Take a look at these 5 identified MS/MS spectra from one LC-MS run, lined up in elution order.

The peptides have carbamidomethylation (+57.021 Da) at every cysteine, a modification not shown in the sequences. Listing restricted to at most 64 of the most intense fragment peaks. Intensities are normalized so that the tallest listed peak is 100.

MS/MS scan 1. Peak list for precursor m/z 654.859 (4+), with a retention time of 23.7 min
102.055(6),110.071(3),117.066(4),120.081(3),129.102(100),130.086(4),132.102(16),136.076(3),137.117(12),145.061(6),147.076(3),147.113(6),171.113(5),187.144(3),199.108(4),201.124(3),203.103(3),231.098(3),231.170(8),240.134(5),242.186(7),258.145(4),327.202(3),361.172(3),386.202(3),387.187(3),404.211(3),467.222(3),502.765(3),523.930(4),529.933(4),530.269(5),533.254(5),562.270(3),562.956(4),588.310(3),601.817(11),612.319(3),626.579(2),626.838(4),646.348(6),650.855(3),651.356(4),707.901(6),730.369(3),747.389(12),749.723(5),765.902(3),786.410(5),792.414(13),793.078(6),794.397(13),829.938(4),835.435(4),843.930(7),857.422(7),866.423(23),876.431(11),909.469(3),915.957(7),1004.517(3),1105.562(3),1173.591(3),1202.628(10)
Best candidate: LKKTETQEKNTLPTKETIEQEK (confident, 99%)
Modifications: none; Molecular formula: C112H194N30O41; Measured neutral mass: 2615.407 Da
Fragment ions: y1 (147.113); y3 (404.211); y4 (533.254); y5 (646.348); y6 (747.389); y7 (876.431); y8 (1004.517); y8 2+ (502.765); y9 (1105.562); y10 (1202.628); y10 2+ (601.817); y13 2+ (765.902); y14 2+ (829.938); y19 3+ (749.723); y20 3+ (792.414); b2 (242.186); b11 2+ (651.356); b12 2+ (707.901); y1-H2O (129.102); y1-NH3 (130.086); y2-H2O (258.145); y3-H2O (386.202); y3-NH3 (387.187); y6-NH3 (730.369); int(PTK) (327.202); imm E (102.055)

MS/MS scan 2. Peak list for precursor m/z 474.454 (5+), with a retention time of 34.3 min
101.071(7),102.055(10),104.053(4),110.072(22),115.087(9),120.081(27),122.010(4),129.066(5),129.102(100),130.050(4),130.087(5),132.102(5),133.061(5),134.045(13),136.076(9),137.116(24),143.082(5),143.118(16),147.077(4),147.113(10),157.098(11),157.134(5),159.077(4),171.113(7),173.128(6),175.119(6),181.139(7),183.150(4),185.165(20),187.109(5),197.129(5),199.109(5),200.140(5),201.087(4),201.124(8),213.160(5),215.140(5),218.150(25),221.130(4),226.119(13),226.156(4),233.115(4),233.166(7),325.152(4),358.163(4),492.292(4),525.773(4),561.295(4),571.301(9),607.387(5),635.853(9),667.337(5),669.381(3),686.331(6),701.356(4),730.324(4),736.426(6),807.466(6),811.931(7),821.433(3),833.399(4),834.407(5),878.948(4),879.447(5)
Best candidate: GVIVDKDFSHPQMPKKVEDAK (fairly confident, 90%)
Modifications: none; Molecular formula: C105H170N28O32S; Measured neutral mass: 2367.234 Da
Fragment ions: y1 (147.113); y2 (218.150); y5 (561.295); y11 2+ (635.853); y14 2+ (821.433); y15 2+ (878.948); y17 3+ (667.337); b2 (157.098); y1-NH3 (130.087); y2-H2O (200.140); y2-NH3 (201.124); a2 (129.102); int(VI-CO) (185.165); int(VI) (213.160); int(PQ) (226.119); int(PK) (226.156); imm Q (101.071); imm E (102.055); imm M (104.053); imm H (110.072); imm F (120.081); y15 2+ M+1 (879.447)

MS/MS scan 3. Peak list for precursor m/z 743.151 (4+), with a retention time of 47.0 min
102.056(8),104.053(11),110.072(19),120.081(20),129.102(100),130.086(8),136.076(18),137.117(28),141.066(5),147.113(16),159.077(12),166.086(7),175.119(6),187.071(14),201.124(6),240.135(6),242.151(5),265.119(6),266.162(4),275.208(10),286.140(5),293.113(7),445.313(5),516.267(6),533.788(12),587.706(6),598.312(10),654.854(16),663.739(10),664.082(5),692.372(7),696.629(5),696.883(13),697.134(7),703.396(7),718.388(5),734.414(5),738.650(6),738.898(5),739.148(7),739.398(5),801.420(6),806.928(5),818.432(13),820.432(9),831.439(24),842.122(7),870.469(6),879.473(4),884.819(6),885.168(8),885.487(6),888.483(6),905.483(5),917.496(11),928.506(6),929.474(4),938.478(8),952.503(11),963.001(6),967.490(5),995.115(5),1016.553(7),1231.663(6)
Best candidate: GEMKELLHKELPSFVGEKVDEEGLKK (confident, 99%)
Modifications: none; Molecular formula: C132H217N33O42S; Measured neutral mass: 2968.575 Da
Fragment ions: y1 (147.113); y2 (275.208); y4 (445.313); y6 (703.396); y7 (818.432); y8 (917.496); y11 (1231.663); y13 2+ (739.398); y15 2+ (831.439); y17 2+ (952.503); y18 2+ (1016.553); y22 3+ (842.122); y23 3+ (884.819); y24 3+ (928.506); y24 4+ (696.629); b2 (187.071); b7 (801.420); b8 (938.478); b9 2+ (533.788); b10 2+ (598.312); b11 2+ (654.854); b14 2+ (820.432); b17 2+ (963.001); y1-H2O (129.102); y1-NH3 (130.086); y16-NH3 2+ (879.473); a2 (159.077); precursor-H2O 4+ (738.650); precursor-NH3 4+ (738.898); int(HK) (266.162); int(VGE) (286.140); imm E (102.056); imm M (104.053); imm H (110.072); imm F (120.081); y24 4+ M+1 (696.883); y24 4+ M+2 (697.134); precursor-NH3 4+ M+1 (739.148)

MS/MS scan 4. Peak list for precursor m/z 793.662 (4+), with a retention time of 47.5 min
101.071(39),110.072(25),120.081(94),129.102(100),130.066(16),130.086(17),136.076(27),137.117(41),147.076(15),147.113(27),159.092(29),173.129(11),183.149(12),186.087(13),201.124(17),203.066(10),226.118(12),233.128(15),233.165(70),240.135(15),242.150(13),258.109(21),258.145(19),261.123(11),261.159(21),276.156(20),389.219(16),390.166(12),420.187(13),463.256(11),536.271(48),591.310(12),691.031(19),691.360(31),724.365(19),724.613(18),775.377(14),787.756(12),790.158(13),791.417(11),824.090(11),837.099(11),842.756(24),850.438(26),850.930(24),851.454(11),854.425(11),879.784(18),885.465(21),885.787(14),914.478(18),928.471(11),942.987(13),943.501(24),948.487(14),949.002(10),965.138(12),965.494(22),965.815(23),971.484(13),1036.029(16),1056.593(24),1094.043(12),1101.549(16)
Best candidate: FLQEKGPSVDWGKIQRPPEDSIQPYEK (fairly confident, 90%)
Modifications: none; Molecular formula: C144H219N37O44; Measured neutral mass: 3170.619 Da
Fragment ions: y1 (147.113); y2 (276.156); y4 (536.271); y14 2+ (850.438); y15 2+ (914.478); y16 2+ (942.987); y17 2+ (1036.029); y17 3+ (691.031); y22 3+ (842.756); y23 3+ (885.465); y24 3+ (928.471); b2 (261.159); b3 (389.219); b10 (1101.549); y1-H2O (129.102); y1-NH3 (130.086); y2-H2O (258.145); y2-NH3 2+ (130.066); a2 (233.165); int(SI-CO) (173.129); int(SI) (201.124); int(DS) (203.066); int(QP) (226.118); int(PY-CO) (233.128); int(LQ) (242.150); int(QE) (258.109); int(PY) (261.123); int(PYE) (390.166); imm Q (101.071); imm F (120.081); imm Y (136.076); imm W (159.092); y17 3+ M+1 (691.360)

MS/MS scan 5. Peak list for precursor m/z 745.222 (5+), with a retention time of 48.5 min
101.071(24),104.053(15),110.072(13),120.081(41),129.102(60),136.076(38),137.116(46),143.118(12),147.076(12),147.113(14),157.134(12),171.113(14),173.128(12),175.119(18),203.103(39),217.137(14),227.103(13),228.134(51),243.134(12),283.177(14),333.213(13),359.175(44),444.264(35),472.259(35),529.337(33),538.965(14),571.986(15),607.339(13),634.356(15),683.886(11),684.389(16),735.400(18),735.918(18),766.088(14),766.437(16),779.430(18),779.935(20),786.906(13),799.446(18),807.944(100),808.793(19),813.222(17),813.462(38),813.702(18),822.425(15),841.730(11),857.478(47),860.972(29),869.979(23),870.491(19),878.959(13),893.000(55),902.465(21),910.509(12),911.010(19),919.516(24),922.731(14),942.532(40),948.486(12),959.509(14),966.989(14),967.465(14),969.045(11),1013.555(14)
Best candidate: GGIMLPEKSQGKVLQATVVAVGSGSKGKGGEIQPVSVK isolated at M+1 (fairly confident, 90%)
Modifications: none; Molecular formula: C162H282N46O51S; Measured neutral mass: 3721.074 Da (M+1 peak)
Fragment ions: y1 (147.113); y3 (333.213); y5 (529.337); y10 (1013.555); y15 2+ (735.918); y16 2+ (779.430); y17 2+ (807.944); y17 3+ (538.965); y18 2+ (857.478); y18 3+ (571.986); y19 2+ (893.000); y20 2+ (942.532); b3 (228.134); b4 (359.175); b5 (472.259); b17 2+ (869.979); b18 2+ (919.516); b19 2+ (969.045); y1-H2O (129.102); b17-H2O 2+ (860.972); b18-H2O 2+ (910.509); a5 (444.264); int(GI-CO) (143.118); int(GI) (171.113); int(PE) (227.103); int(EI) (243.134); imm Q (101.071); imm M (104.053); y16 2+ M+1 (779.935); b18-H2O 2+ M+1 (911.010)

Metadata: In terms of species, the sample is from Homo sapiens. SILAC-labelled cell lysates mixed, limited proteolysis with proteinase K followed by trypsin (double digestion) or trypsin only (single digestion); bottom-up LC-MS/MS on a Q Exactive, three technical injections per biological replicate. Recorded for this sample: material: cell lysate; method: SILAC, Q Exactive; silac pair: MCF-10A vs MCF-7. Enzyme: trypsin. Fragmentation = HCD.